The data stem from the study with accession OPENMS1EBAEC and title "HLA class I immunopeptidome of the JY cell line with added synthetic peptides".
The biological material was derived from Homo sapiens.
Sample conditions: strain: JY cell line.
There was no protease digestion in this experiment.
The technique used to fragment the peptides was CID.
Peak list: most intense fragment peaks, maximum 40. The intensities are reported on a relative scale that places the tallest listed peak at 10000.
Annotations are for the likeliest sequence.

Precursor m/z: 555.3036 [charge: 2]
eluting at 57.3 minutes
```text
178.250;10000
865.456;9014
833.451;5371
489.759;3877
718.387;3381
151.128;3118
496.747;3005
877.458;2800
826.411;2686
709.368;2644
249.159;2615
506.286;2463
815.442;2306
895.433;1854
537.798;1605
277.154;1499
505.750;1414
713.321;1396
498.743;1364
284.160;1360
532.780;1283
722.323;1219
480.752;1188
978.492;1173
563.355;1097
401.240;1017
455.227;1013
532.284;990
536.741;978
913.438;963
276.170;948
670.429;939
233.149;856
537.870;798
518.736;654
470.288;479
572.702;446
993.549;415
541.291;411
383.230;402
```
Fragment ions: 233.149 is y(2) | 401.240 is y(4) | 833.451 is y(7) | 277.154 is b(2) | 709.368 is b(5) | 877.458 is b(7) | 489.759 is b(8) 2+ | 383.230 is y(4)-H2O | 815.442 is y(7)-H2O | 480.752 is b(8)-H2O 2+ | 249.159 is a(2)
ID: YLFREPATI (firm, 99%)
PTMs: none; Molecular formula: C53H80N12O14; Bonds covered: 4 of 8; Organism: Homo sapiens; Stretches of unproven order: Y1-L2, F3-E5, P6-A7
Likely interfering peptide: RLYDGLFKV/2 at m/z 555.82, with 563.355 is y(5) | 718.387 is b(6) | 865.456 is b(7) | 993.549 is b(8)